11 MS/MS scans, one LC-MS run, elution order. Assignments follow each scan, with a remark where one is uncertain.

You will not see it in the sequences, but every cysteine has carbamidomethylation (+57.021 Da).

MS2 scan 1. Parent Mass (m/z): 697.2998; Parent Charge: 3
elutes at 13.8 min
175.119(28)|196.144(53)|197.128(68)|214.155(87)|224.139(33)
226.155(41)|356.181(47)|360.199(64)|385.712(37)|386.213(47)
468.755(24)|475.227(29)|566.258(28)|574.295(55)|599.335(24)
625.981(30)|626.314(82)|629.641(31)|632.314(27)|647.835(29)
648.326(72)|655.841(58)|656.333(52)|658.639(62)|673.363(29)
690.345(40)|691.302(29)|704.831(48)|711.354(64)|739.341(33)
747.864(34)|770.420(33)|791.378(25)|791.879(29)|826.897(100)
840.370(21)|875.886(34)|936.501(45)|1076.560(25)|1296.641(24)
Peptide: QIASDS(ph)PHAS(ph)PKHVDANR (confidence 0.98)
Theoretical neutral mass: 2088.8779 Da; Error: -0.2 ppm; Bond coverage: 7 of 17; Taxon: Mus musculus; Observed mass: 2088.878 Da
Assigned peaks: 175.119 -> y1; 214.155 -> a2; 224.139 -> b2-18; 226.155 -> int(PK); 356.181 -> y6^2; 360.199 -> y3; 468.755 -> y8^2; 475.227 -> y4; 574.295 -> y5; 655.841 -> y12-98^2; 691.302 -> precursor-18^3; 704.831 -> y12^2; 711.354 -> y6; 739.341 -> y13-98^2; 840.370 -> y15-98^2; 875.886 -> y16-98^2; 936.501 -> y8; 1076.560 -> y10-98

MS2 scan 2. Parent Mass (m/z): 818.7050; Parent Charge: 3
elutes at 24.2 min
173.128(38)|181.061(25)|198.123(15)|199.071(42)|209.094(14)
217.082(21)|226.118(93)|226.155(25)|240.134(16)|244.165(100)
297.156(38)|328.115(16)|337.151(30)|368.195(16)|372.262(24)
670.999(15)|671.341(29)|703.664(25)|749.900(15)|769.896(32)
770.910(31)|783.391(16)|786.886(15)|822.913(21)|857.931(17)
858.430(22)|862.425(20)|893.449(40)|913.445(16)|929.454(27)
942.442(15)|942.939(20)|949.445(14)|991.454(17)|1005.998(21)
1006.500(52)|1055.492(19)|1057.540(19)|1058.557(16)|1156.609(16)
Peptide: ESEPQAAADATEVKES(ph)TEEKPK (confidence 0.55); or ESEPQAAADATEVKEST(ph)EEKPK (confidence 0.35)
Positional isomers that this scan does not fully resolve.
Taxon: Mus musculus; Observed mass: 2453.093 Da
Assigned peaks, assuming the first: 199.071 -> b2-18; 217.082 -> b2; 226.155 -> y2-18; 244.165 -> y2; 297.156 -> int(PQA); 328.115 -> b3-18; 368.195 -> int(PQAA); 372.262 -> y3; 703.664 -> y19^3; 786.886 -> y14-98^2; 857.931 -> y16-98^2; 858.430 -> y16-98^2 M+1; 893.449 -> y17-98^2; 929.454 -> y8-98; 942.442 -> y17^2; 942.939 -> y17^2 M+1; 1005.998 -> y19-98^2; 1057.540 -> y9-98; 1156.609 -> y10-98

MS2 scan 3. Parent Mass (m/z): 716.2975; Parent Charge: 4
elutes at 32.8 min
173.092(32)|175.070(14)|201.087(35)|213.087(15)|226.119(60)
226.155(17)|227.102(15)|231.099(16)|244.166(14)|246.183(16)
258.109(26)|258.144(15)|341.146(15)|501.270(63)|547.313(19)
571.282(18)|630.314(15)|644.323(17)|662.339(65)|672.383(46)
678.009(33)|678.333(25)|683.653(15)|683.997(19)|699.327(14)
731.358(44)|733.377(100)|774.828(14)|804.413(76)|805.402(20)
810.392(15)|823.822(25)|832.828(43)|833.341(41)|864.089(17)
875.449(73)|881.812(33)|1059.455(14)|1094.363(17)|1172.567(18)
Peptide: AEGAGTEEEGT(ph)PKES(ph)EPQAAADATEVK (confidence 0.45); or AEGAGT(ph)EEEGT(ph)PKESEPQAAADATEVK (confidence 0.35); or AEGAGT(ph)EEEGTPKES(ph)EPQAAADATEVK (confidence 0.10)
Positional isomers that this scan does not fully resolve.
Taxon: Mus musculus; Observed mass: 2861.161 Da
Assigned peaks, assuming the first: 173.092 -> a2; 201.087 -> b2; 213.087 -> int(TE-18); 226.119 -> int(PQ); 226.155 -> int(PK); 227.102 -> int(EP); 231.099 -> int(TE); 246.183 -> y2; 258.109 -> b3; 258.144 -> int(KE); 547.313 -> y5; 644.323 -> y6-18; 662.339 -> y6; 733.377 -> y7; 804.413 -> y8; 832.828 -> b16-98^2; 875.449 -> y9; 881.812 -> b16^2; 1094.363 -> b11-18

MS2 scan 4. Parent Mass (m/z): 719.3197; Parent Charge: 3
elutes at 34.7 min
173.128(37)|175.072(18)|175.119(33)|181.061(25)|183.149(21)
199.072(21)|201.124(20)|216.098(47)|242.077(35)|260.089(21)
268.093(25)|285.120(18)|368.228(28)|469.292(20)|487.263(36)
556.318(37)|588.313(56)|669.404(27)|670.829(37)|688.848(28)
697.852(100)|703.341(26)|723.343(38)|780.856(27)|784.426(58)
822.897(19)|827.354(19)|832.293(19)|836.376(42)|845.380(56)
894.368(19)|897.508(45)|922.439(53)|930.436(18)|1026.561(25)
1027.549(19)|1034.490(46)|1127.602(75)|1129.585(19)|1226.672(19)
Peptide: SQS(ph)ESSDEVTELDLSHGKK (confidence 0.85); or SQSES(ph)SDEVTELDLSHGKK (confidence 0.05); or SQSESS(ph)DEVTELDLSHGKK (confidence 0.05)
Positional isomers that this scan does not fully resolve.
Theoretical neutral mass: 2154.9318 Da; Error: +2.5 ppm; Bond coverage: 10 of 18; Taxon: Mus musculus; Observed mass: 2154.937 Da
Assigned peaks, assuming the first: 199.072 -> b2-17; 216.098 -> b2; 285.120 -> b3-98; 469.292 -> y4; 556.318 -> y5; 669.404 -> y6; 784.426 -> y7; 822.897 -> y15^2; 832.293 -> b8-98; 897.508 -> y8; 1026.561 -> y9; 1127.602 -> y10; 1226.672 -> y11

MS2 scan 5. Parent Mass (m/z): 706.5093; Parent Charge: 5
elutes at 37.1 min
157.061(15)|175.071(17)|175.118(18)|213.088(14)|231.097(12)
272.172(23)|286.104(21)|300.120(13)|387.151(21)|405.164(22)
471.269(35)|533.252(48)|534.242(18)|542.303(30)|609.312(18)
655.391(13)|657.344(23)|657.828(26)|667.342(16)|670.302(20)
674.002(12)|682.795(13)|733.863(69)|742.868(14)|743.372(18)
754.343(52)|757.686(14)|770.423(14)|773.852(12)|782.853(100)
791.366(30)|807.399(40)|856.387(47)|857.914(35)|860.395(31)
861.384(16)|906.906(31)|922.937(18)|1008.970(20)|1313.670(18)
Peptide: QKS(ph)DAEEDGVTGSQDEEDSKPKAEEDEILNR (confidence 0.25); or QKSDAEEDGVTGS(ph)QDEEDSKPKAEEDEILNR (confidence 0.15); or QKSDAEEDGVT(ph)GSQDEEDSKPKAEEDEILNR (confidence 0.15)
Positional isomers that this scan does not fully resolve.
Observed mass: 3527.510 Da
Assigned peaks, assuming the first: 175.118 -> y1; 657.344 -> y11^2; 1008.970 -> y17^2; 1313.670 -> y11

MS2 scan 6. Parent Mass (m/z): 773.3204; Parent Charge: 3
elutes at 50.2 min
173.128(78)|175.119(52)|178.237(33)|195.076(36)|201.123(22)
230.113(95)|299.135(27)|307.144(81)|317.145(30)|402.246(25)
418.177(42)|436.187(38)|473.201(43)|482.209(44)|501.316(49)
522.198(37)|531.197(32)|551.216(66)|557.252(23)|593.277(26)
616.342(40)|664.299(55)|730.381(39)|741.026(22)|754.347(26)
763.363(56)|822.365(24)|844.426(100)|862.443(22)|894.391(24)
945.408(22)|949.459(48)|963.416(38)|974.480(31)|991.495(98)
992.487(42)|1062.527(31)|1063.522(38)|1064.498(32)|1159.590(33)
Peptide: ETRHS(ph)WDS(ph)PAFNNDVVQR (confidence 0.65); or ET(ph)RHSWDS(ph)PAFNNDVVQR (confidence 0.35)
Positional isomers that this scan does not fully resolve.
Taxon: Mus musculus; Observed mass: 2316.939 Da
Assigned peaks, assuming the first: 175.119 -> y1; 402.246 -> y3; 501.316 -> y4; 531.197 -> b8-98^2; 593.277 -> b5-98; 616.342 -> y5; 730.381 -> y6; 844.426 -> y7; 894.391 -> b7-98; 974.480 -> y8-17; 991.495 -> y8; 1062.527 -> y9; 1063.522 -> y9 M+1; 1159.590 -> y10

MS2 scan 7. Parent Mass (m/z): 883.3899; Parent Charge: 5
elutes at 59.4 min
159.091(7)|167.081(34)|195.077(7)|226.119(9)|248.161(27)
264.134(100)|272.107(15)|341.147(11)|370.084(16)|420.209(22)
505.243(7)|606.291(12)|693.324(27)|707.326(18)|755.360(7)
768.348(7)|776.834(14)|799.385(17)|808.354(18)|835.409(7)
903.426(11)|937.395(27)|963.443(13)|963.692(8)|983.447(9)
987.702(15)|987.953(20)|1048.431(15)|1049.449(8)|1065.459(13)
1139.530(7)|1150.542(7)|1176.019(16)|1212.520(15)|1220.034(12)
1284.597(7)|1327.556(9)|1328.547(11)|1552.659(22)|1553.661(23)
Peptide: MAS(ph)PPPSGPPSAAHTPFHQSPVEEKSEPQDFQEDSWGDTK (confidence 0.80)
Observed mass: 4411.913 Da
Assigned peaks: 159.091 -> imm(W); 226.119 -> int(PQ); 248.161 -> y2; 272.107 -> b3-98; 341.147 -> int(PQD); 370.084 -> b3; 420.209 -> y4; 606.291 -> y5; 693.324 -> y6; 707.326 -> b8-98; 776.834 -> y13^2; 808.354 -> y7; 937.395 -> y8; 1048.431 -> y9-17; 1065.459 -> y9; 1176.019 -> y20^2; 1212.520 -> y10; 1327.556 -> y11; 1552.659 -> y13; 1553.661 -> y13 M+1

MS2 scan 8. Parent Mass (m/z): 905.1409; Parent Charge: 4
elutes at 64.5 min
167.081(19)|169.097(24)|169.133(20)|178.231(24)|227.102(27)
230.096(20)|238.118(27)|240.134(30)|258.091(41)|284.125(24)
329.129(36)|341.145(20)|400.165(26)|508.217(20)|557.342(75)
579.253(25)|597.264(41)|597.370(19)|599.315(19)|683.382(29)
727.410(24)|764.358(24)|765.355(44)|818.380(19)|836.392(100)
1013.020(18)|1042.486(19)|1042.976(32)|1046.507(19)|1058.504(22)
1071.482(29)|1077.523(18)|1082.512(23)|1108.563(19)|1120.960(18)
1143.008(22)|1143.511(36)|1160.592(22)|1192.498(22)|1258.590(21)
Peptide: GGPEGGAAPAAPCAAGSGPADTEMEEVFDHGS(ph)PGKQK (confidence 0.60)
Observed mass: 3616.534 Da
Assigned peaks: 240.134 -> int(AAP); 284.125 -> int(GPE); 329.129 -> int(APC); 341.145 -> b4; 400.165 -> int(FDH); 508.217 -> b7-18; 557.342 -> y5; 579.253 -> b8-18; 597.264 -> b8; 683.382 -> y7-98; 765.355 -> b10; 818.380 -> b11-18; 836.392 -> b11; 1143.008 -> y22-98^2; 1143.511 -> y22-98^2 M+1

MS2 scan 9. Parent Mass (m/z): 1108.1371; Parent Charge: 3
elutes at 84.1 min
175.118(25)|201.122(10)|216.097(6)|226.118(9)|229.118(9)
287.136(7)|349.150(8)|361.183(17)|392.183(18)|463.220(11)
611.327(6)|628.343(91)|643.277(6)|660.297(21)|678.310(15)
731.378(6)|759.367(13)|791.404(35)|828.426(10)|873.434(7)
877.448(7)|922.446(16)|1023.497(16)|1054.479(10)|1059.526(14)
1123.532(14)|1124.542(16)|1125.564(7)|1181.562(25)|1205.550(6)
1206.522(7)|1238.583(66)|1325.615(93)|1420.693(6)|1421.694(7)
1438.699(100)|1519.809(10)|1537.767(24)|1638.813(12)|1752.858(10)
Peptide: CDIDIRKDLY(ph)ANNVM(ox)S(ph)GGTTMYPGIADR (confidence 0.90)
Theoretical neutral mass: 3321.3907 Da; Error: -0.4 ppm; Bond coverage: 9 of 27; Taxon: Mus musculus; Observed mass: 3321.389 Da
Assigned peaks: 175.118 -> y1; 216.097 -> int(GGT); 361.183 -> y3; 628.343 -> y6; 791.404 -> y7; 922.446 -> y8; 1023.497 -> y9; 1124.542 -> y10; 1181.562 -> y11; 1238.583 -> y12

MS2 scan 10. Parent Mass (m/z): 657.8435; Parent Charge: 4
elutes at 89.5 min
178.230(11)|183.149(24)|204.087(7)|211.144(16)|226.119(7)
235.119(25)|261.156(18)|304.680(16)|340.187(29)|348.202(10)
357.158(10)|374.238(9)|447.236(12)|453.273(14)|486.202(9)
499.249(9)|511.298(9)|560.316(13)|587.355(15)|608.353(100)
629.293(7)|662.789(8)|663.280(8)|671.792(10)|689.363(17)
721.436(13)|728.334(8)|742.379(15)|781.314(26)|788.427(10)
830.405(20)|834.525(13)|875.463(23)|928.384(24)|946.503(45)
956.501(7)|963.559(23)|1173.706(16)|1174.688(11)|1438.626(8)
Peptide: QGSFTIDKPSS(ph)NIPIELIPHINK (confidence 0.25); or QGSFTIDKPS(ph)SNIPIELIPHINK (confidence 0.25); or QGS(ph)FTIDKPSSNIPIELIPHINK (confidence 0.20); or QGSFT(ph)IDKPSSNIPIELIPHINK (confidence 0.15)
Positional isomers that this scan does not fully resolve.
Taxon: Mus musculus; Observed mass: 2627.345 Da
Assigned peaks, assuming the first: 183.149 -> int(IP-28); 211.144 -> int(IP); 235.119 -> int(PH); 261.156 -> y2; 304.680 -> y5^2; 340.187 -> int(PIE); 348.202 -> int(IPH); 374.238 -> y3; 453.273 -> int(IPIE); 511.298 -> y4; 587.355 -> y10^2; 608.353 -> y5; 662.789 -> b12-18^2; 663.280 -> b12-17^2; 671.792 -> b12^2; 721.436 -> y6; 728.334 -> b13^2; 834.525 -> y7; 956.501 -> b9-18; 963.559 -> y8; 1173.706 -> y10; 1438.626 -> b13-17

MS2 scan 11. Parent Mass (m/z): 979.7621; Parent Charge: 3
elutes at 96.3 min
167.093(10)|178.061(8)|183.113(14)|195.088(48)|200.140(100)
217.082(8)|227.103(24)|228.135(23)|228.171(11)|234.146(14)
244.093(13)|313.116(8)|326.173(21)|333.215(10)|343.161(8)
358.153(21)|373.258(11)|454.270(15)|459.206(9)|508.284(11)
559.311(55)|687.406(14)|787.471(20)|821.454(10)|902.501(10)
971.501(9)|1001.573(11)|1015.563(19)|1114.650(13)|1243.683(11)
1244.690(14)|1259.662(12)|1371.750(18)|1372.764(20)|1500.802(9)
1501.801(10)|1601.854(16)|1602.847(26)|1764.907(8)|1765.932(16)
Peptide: NIDQS(ph)EFEGFSFVNS(ph)EFLKPEVKS (confidence 0.50); or NIDQSEFEGFS(ph)FVNS(ph)EFLKPEVKS (confidence 0.30); or NIDQS(ph)EFEGFS(ph)FVNSEFLKPEVKS (confidence 0.05)
Positional isomers that this scan does not fully resolve.
Taxon: Mus musculus; Observed mass: 2936.264 Da
Assigned peaks, assuming the first: 200.140 -> a2; 228.135 -> b2; 234.146 -> y2; 326.173 -> int(PEV); 333.215 -> y3; 343.161 -> b3; 454.270 -> int(KPEV); 559.311 -> y5; 687.406 -> y6; 1259.662 -> y11-98
Looks chimeric with: GHYTEGAELVDSVLDVVR, charge 2, m/z 980.00; its peaks: 195.088 -> b2; 358.153 -> b3; 373.258 -> y3; 787.471 -> y7; 902.501 -> y8; 1001.573 -> y9; 1114.650 -> y10; 1371.750 -> y13; 1500.802 -> y14; 1601.854 -> y15; 1764.907 -> y16

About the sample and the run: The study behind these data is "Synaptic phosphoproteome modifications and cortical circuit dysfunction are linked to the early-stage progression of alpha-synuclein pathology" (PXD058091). The origin of the sample is Mus musculus. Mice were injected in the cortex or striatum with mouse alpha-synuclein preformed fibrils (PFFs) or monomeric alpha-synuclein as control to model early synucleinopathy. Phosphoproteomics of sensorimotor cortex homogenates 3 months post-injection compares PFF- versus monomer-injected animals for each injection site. Experimental condition: strain: C57; material: sensorimotor cortex homogenate; treatment: monomeric alpha-synuclein (control); time: 3 months post-injection; extract: phosphopeptide enrichment (PolyMAC). The digestion used trypsin. Run on Orbitrap Fusion Lumos, fragmented with HCD.